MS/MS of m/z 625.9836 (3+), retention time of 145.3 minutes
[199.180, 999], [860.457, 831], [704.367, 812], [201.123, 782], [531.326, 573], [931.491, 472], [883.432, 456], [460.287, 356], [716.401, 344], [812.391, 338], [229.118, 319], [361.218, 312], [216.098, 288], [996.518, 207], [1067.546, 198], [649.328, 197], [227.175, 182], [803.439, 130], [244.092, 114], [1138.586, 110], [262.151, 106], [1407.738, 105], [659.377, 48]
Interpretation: DLSQTADTLAGSGQAVVSR, 99%
Calculated mass: 1874.9334 Da | Error: -2.3 ppm | Explained intensity: 55% | Cleavages seen: 10 of 18 | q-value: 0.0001 | Protein match: Methyl-accepting chemotaxis transducer (PP_2310, Q88KI0) | Residues: 275-293 | Taxon: Pseudomonas putida | Measured neutral mass: 1874.929 Da
Peak assignments: 262.151 (y2) | 361.218 (y3) | 460.287 (y4) | 531.326 (y5) | 659.377 (y6) | 716.401 (y7) | 803.439 (y8) | 860.457 (y9) | 931.491 (y10) | 229.118 (b2) | 201.123 (a2) | 216.098 (int. SQ)

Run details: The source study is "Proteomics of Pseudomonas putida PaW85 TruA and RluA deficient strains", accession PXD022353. organism=Pseudomonas putida KT2440. Digested with trypsin. Spectra from LTQ Orbitrap XL.